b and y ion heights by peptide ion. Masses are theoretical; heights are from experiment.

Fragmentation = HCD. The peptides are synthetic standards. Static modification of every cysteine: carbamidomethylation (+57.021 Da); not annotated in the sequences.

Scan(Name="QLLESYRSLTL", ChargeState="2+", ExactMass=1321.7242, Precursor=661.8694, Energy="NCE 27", mz_array=np.array([132.102, 233.150, 242.150, 355.234, 484.277, 589.367, 596.322, 752.430, 839.462, 968.505, 977.505, 1081.589, 1090.589, 1194.673]), intensity_array=np.array([16, 31, 35, 19, 5, 8, 11, 19, 58, 68, 4, 100, 12, 6]), ann=["y1", "y2", "b2", "b3", "b4", "y5", "b10(2+)", "y6", "y7", "y8", "b8", "y9", "b9", "y10"])

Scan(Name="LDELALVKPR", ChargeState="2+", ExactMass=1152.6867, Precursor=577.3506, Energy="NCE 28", mz_array=np.array([175.119, 229.118, 272.172, 306.713, 342.232, 358.161, 398.774, 400.267, 463.295, 471.245, 499.335, 520.809, 542.282, 612.419, 655.366, 683.456, 754.435, 796.540, 925.583, 1040.610]), intensity_array=np.array([3, 37, 27, 2, 13, 68, 21, 45, 60, 19, 59, 35, 28, 77, 14, 100, 6, 26, 17, 10]), ann=["y1", "b2", "y2", "y5(2+)", "y6(2+)", "b3", "y7(2+)", "y3", "y8(2+)", "b4", "y4", "y9(2+)", "b5", "y5", "b6", "y6", "b7", "y7", "y8", "y9"])

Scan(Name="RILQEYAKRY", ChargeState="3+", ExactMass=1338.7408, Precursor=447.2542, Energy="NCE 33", mz_array=np.array([182.081, 256.171, 269.161, 270.192, 338.182, 350.692, 383.277, 466.277, 501.790, 511.335, 537.314, 640.378, 700.378, 803.441, 829.420, 957.479]), intensity_array=np.array([47, 4, 12, 27, 12, 18, 64, 30, 3, 48, 100, 53, 40, 5, 25, 4]), ann=["y1", "b4(2+)", "y4(2+)", "b2", "y2", "y5(2+)", "b3", "y3", "b8(2+)", "b4", "y4", "b5", "y5", "b6", "y6", "y7"])

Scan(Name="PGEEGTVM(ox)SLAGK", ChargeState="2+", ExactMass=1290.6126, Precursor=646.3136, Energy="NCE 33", mz_array=np.array([147.113, 155.081, 204.134, 275.171, 284.124, 388.255, 413.167, 470.188, 475.287, 569.276, 571.236, 622.323, 670.304, 721.391, 817.340, 822.439, 879.460, 904.372, 1008.503, 1017.456, 1088.493, 1137.546, 1145.514, 1194.567]), intensity_array=np.array([34, 79, 74, 73, 100, 16, 67, 9, 37, 2, 8, 32, 10, 21, 8, 13, 59, 10, 32, 5, 7, 18, 3, 51]), ann=["y1", "b2", "y2", "y3", "b3", "y4", "b4", "b5", "y5", "y11(2+)", "b6", "y6", "b7", "y7", "b8", "y8", "y9", "b9", "y10", "b10", "b11", "y11", "b12", "y12"])

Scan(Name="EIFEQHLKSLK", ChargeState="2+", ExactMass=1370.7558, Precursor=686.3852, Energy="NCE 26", mz_array=np.array([147.113, 243.134, 260.197, 347.229, 390.202, 427.266, 475.324, 491.788, 519.245, 556.790, 565.322, 588.408, 613.332, 621.864, 725.467, 784.362, 853.525, 897.446, 982.568, 1025.542, 1112.573, 1129.636, 1225.658]), intensity_array=np.array([36, 28, 12, 35, 5, 6, 14, 5, 5, 12, 100, 6, 5, 19, 23, 4, 16, 15, 20, 15, 5, 29, 11]), ann=["y1", "b2", "y2", "y3", "b3", "y7(2+)", "y4", "y8(2+)", "b4", "b9(2+)", "y9(2+)", "y5", "b10(2+)", "y10(2+)", "y6", "b6", "y7", "b7", "y8", "b8", "b9", "y9", "b10"])

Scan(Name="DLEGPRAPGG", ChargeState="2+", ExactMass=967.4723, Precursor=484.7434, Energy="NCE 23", mz_array=np.array([229.118, 230.114, 277.656, 301.151, 306.167, 358.161, 370.190, 370.688, 415.182, 418.717, 427.230, 447.227, 457.252, 554.305, 611.326, 668.336, 739.373, 740.369]), intensity_array=np.array([73, 29, 2, 4, 5, 27, 2, 30, 10, 3, 4, 3, 2, 38, 100, 3, 18, 83]), ann=["b2", "y3", "y6(2+)", "y4", "y7(2+)", "b3", "b7(2+)", "y8(2+)", "b4", "b8(2+)", "y9(2+)", "b9(2+)", "y5", "y6", "y7", "b6", "b7", "y8"])